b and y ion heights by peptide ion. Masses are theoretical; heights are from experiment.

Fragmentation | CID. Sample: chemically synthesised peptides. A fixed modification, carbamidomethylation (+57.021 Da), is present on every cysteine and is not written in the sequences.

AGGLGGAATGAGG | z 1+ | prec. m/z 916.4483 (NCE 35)
261.119|2 [y4], 299.171|6 [b4], 356.193|20 [b5], 362.167|35 [y5], 413.214|34 [b6], 433.204|91 [y6], 484.251|119 [b7], 504.241|46 [y7]
555.289|205 [b8], 561.263|70 [y8], 618.284|196 [y9], 656.336|320 [b9], 713.358|296 [b10], 731.368|73 [y10], 784.395|999 [b11], 788.390|252 [y11]
841.416|332 [b12], 845.411|27 [y12]

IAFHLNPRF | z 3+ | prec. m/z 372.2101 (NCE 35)
166.086|3 [y1], 185.128|103 [b2], 210.124|2 [y3^2], 235.132|2 [b4^2], 267.145|2 [y4^2], 291.674|4 [b5^2], 322.187|1 [y2], 323.687|24 [y5^2]
332.197|1 [b3], 348.695|20 [b6^2], 392.217|34 [y6^2], 397.221|1 [b7^2], 419.240|54 [y3], 465.751|999 [y7^2], 469.256|22 [b4], 475.272|4 [b8^2]
501.269|688 [y8^2], 533.283|28 [y4], 582.340|1 [b5], 646.367|29 [y5], 696.383|1 [b6], 783.426|1 [y6]

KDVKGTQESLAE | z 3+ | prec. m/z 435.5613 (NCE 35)
148.060|327 [y1], 172.102|1 [b3^2], 219.098|165 [y2], 236.150|1 [b4^2], 244.129|9 [b2], 264.661|1 [b5^2], 315.184|3 [b6^2], 332.182|5 [y3]
343.198|71 [b3], 379.214|5 [b7^2], 419.214|10 [y4], 443.735|11 [b8^2], 471.293|17 [b4], 481.743|1 [y9^2], 487.251|36 [b9^2], 528.314|6 [b5]
531.277|7 [y10^2], 548.256|10 [y5], 579.312|999 [b11^2], 588.791|15 [y11^2], 629.362|9 [b6], 676.315|1 [y6], 757.420|7 [b7], 777.362|1 [y7]
834.384|1 [y8], 886.463|5 [b8], 973.495|1 [b9], 1086.579|1 [b10]

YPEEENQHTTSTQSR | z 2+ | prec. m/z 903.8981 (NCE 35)
262.151|53 [y2], 390.166|101 [b3], 390.210|101 [y3], 459.225|15 [y8^2], 491.257|188 [y4], 519.209|61 [b4], 523.255|5 [y9^2], 578.289|438 [y5]
580.276|41 [y10^2], 615.257|7 [b10^2], 644.797|134 [y11^2], 648.251|206 [b5], 679.337|681 [y6], 709.297|493 [b12^2], 709.319|493 [y12^2], 762.294|176 [b6]
773.326|49 [b13^2], 773.840|497 [y13^2], 780.385|939 [y7], 816.842|36 [b14^2], 822.366|709 [y14^2], 890.353|190 [b7], 917.444|999 [y8], 1027.412|540 [b8]
1045.502|411 [y9], 1128.459|352 [b9], 1159.545|582 [y10], 1229.507|207 [b10], 1288.588|318 [y11], 1316.539|83 [b11], 1417.587|361 [b12], 1417.630|361 [y12]
1545.645|97 [b13], 1546.673|195 [y13], 1632.677|31 [b14], 1643.726|4 [y14]

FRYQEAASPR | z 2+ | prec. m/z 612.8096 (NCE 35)
175.119|56 [y1], 251.143|41 [y5^2], 272.172|298 [y2], 304.177|134 [b2], 359.204|67 [y3], 379.693|23 [y7^2], 398.193|25 [b6^2], 430.241|60 [y4]
461.225|71 [y8^2], 467.240|49 [b3], 477.227|31 [b8^2], 501.278|317 [y5], 539.275|134 [y9^2], 595.299|999 [b4], 630.321|155 [y6], 724.341|229 [b5]
758.379|102 [y7], 795.378|63 [b6], 866.416|126 [b7], 921.442|359 [y8], 953.448|279 [b8], 1050.500|76 [b9], 1077.544|142 [y9]

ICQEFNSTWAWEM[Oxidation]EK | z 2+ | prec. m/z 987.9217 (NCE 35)
274.122|3 [b2], 276.155|2 [y2], 402.181|50 [b3], 423.191|188 [y3], 498.218|13 [y7^2], 531.223|138 [b4], 548.742|15 [y8^2], 552.233|449 [y4]
592.258|26 [y9^2], 649.280|9 [y10^2], 678.292|137 [b5], 738.313|881 [y5], 787.335|16 [y12^2], 792.334|209 [b6], 809.350|999 [y6], 851.364|167 [y13^2]
879.367|132 [b7], 931.380|320 [y14^2], 995.429|366 [y7], 1096.477|400 [y8], 1166.494|204 [b9], 1183.509|468 [y9], 1237.531|234 [b10], 1297.552|440 [y10]
1423.610|264 [b11], 1444.620|316 [y11], 1552.653|114 [b12], 1573.663|175 [y12], 1699.688|26 [b13], 1701.721|114 [y13], 1828.731|49 [b14]

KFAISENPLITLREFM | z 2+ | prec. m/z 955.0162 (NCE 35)
276.171|10 [b2], 297.127|4 [y2], 347.208|21 [b3], 426.169|11 [y3], 444.235|17 [b8^2], 460.292|98 [b4], 547.324|37 [b5], 557.319|13 [b10^2]
560.315|7 [y9^2], 582.270|224 [y4], 617.337|9 [y10^2], 664.385|6 [b12^2], 676.366|134 [b6], 681.858|5 [y11^2], 695.354|174 [y5], 725.374|23 [y12^2]
742.435|128 [b13^2], 781.916|13 [y13^2], 790.409|214 [b7], 796.402|999 [y6], 817.435|13 [y14^2], 880.491|477 [b15^2], 887.462|34 [b8], 890.969|48 [y15^2]
909.486|246 [y7], 1000.546|121 [b9], 1022.570|73 [y8], 1113.630|462 [b10], 1119.623|977 [y9], 1214.678|80 [b11], 1233.666|465 [y10], 1327.762|94 [b12]
1362.709|167 [y11], 1449.741|510 [y12], 1483.863|8 [b13], 1562.825|123 [y13], 1612.906|6 [b14], 1633.862|158 [y14], 1759.974|1 [b15], 1780.930|65 [y15]

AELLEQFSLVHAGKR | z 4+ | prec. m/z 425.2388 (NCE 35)
144.429|1 [y4^3], 152.111|1 [y2^2], 175.119|10 [y1], 190.115|2 [y5^3], 201.087|124 [b2], 216.140|3 [y4^2], 223.138|2 [y6^3], 260.833|4 [y7^3]
284.669|14 [y5^2], 289.843|36 [y8^3], 303.214|2 [y2], 314.171|77 [b3], 334.204|52 [y6^2], 338.866|97 [y9^3], 360.235|7 [y3], 381.552|55 [y10^3]
390.746|112 [y7^2], 427.255|2 [b4], 431.272|9 [y4], 434.262|278 [y8^2], 462.261|136 [y12^3], 499.956|999 [y13^3], 507.796|340 [y9^2], 508.612|235 [b14^3]
542.970|23 [y14^3], 556.298|60 [b5], 568.331|13 [y5], 571.825|52 [y10^2], 634.338|1 [b11^2], 636.346|115 [y11^2], 667.400|11 [y6], 684.356|97 [b6]
692.888|17 [y12^2], 698.367|1 [b13^2], 831.425|7 [b7], 918.457|1 [b8], 1031.541|1 [b9]

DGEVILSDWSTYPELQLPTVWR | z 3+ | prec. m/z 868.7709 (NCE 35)
302.098|35 [b3], 361.198|119 [y2], 386.229|61 [y6^2], 401.167|244 [b4], 450.259|22 [y7^2], 460.267|120 [y3], 506.801|44 [y8^2], 514.251|483 [b5]
561.314|70 [y4], 571.322|108 [y9^2], 619.848|396 [y10^2], 627.335|722 [b6], 658.367|999 [y5], 701.380|316 [y11^2], 714.367|276 [b7], 771.451|639 [y6]
795.420|614 [y13^2], 829.394|517 [b8], 888.459|756 [y14^2], 899.510|279 [y7], 989.489|755 [y16^2], 1012.594|219 [y8], 1015.473|196 [b9], 1102.505|865 [b10]
1102.573|865 [y18^2], 1141.636|67 [y9], 1152.107|297 [y19^2], 1203.553|114 [b11], 1216.628|257 [y20^2], 1238.689|337 [y10], 1245.139|137 [y21^2], 1366.616|395 [b12]
1589.832|89 [y13], 1592.712|35 [b14], 1705.796|93 [b15]

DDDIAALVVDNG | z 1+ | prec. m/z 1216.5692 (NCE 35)
346.088|2 [b3], 404.178|5 [y4], 459.172|12 [b4], 503.246|26 [y5], 530.209|22 [b5], 601.246|99 [b6], 616.330|47 [y6], 687.367|51 [y7]
714.330|392 [b7], 758.404|49 [y8], 813.399|999 [b8], 871.488|8 [y9], 912.467|664 [b9], 986.515|5 [y10], 1027.494|129 [b10], 1101.542|5 [y11]
1141.537|360 [b11]

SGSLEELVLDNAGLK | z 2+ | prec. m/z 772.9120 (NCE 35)
232.093|6 [b3], 260.197|15 [y2], 317.218|80 [y3], 345.177|10 [b4], 388.255|39 [y4], 415.243|1 [y8^2], 474.219|62 [b5], 502.298|166 [y5]
536.306|2 [y10^2], 600.827|2 [y11^2], 603.262|76 [b6], 617.325|750 [y6], 657.369|32 [y12^2], 700.885|15 [y13^2], 716.346|259 [b7], 729.396|5 [y14^2]
730.409|999 [y7], 815.415|470 [b8], 829.478|621 [y8], 928.499|383 [b9], 942.562|274 [y9], 1043.526|126 [b10], 1071.604|243 [y10], 1157.568|42 [b11]
1200.647|129 [y11], 1228.606|118 [b12], 1285.627|37 [b13], 1313.731|8 [y12], 1398.711|117 [b14]